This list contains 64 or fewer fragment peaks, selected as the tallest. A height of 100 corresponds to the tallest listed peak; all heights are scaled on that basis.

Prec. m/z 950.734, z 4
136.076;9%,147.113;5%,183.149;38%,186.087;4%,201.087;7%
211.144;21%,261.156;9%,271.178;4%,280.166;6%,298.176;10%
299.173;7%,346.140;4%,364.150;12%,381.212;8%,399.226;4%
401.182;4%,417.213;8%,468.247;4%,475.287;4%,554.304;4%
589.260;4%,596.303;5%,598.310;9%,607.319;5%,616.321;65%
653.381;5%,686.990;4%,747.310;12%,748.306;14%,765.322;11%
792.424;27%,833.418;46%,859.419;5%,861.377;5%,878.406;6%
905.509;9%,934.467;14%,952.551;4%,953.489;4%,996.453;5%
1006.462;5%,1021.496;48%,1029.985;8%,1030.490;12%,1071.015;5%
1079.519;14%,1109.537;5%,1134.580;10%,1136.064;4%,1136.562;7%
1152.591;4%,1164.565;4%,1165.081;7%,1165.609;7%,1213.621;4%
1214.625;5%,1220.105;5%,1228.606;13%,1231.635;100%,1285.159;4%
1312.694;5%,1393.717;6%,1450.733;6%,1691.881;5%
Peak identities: 136.076 -> Y immonium, 147.113 -> y1, 183.149 -> LP-CO internal, 186.087 -> QG internal, 201.087 -> b2, 211.144 -> LP internal, 261.156 -> y2, 280.166 -> PIS-H2O internal, 298.176 -> PIS internal, 299.173 -> LQG internal, 346.140 -> b3-H2O, 364.150 -> b3, 399.226 -> PIST internal, 417.213 -> y7 2+, 475.287 -> y4, 554.304 -> PTRQA internal, 607.319 -> y11-H2O 2+, 616.321 -> y11 2+, 747.310 -> b7-H2O, 765.322 -> b7, 833.418 -> y7, 861.377 -> b8-NH3, 878.406 -> b8, 934.467 -> y8, 1006.462 -> b9, 1021.496 -> y9, 1029.985 -> b20 2+, 1030.490 -> b20 2+ iso1, 1071.015 -> b21-NH3 2+, 1079.519 -> b21 2+, 1134.580 -> y10, 1136.064 -> b22 2+, 1136.562 -> b22 2+ iso1, 1164.565 -> b23 2+, 1213.621 -> y11-H2O, 1214.625 -> y11-H2O iso1, 1228.606 -> b25 2+, 1231.635 -> y11
Interpretation: EAYMGNVLQGGEGQAPTRQAVLGAGLPISTPC[Carbamidomethyl]TTINK (99%)
Formula: C162H267N47O54S2
Backbone bonds with an ion: 18 of 36
Source protein: Acetyl-CoA acetyltransferase, mitochondrial (ACAT1, P24752)
Residues: 88-124
Precursor neutral mass: 3798.907 Da

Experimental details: The sample comes from Homo sapiens. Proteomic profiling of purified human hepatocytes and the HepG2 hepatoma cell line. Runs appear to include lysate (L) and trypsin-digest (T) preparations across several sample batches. Sample conditions: method: Q Exactive, LC-MS/MS. The sample was digested using trypsin. How were the ions fragmented? By HCD.